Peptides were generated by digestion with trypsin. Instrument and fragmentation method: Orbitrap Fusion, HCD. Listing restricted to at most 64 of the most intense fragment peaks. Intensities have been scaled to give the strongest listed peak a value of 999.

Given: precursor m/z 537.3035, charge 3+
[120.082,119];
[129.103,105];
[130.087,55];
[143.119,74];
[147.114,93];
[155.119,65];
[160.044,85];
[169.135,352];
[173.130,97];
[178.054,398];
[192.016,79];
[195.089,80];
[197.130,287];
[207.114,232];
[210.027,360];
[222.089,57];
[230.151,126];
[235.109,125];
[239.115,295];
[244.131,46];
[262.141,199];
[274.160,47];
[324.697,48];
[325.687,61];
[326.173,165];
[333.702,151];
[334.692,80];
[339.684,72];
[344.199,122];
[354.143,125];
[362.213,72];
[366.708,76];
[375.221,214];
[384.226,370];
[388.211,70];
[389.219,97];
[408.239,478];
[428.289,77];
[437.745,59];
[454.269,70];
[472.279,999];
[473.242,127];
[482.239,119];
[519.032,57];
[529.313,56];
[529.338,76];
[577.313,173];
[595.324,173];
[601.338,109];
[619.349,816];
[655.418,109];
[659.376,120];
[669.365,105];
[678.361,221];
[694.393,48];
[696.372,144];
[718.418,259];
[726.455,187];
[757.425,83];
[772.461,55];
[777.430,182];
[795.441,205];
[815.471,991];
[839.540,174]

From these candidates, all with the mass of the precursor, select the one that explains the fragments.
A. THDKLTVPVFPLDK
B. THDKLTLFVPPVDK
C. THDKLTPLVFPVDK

Option: A; peptide: THDKLTVPVFPLDK. Matching b and y ions: 13 for A, 7 for B and 7 for C.

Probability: 0.99
Explained peaks:
y4 472.279
y7 815.471
y5 619.349
y7^2 408.239
internal VP-CO 169.135
b2 239.115
internal VP 197.130
y6 718.418
b6-H2O 678.361
b7 795.441
y2 262.141
b7-H2O 777.430
b5 595.324
b5-H2O 577.313
internal PLD 326.173
b6 696.372
internal FPLD 473.242
b3 354.143
internal PVF 344.199
imm(F) 120.082
b4 482.239
y5-H2O 601.338
internal PVFPLD 669.365
y1-H2O 129.103
b7-H2O^2 389.219
y1 147.114
b6-H2O^2 339.684
y4-H2O 454.269
b8-H2O^2 437.745
y1-NH3 130.087
y2-H2O 244.131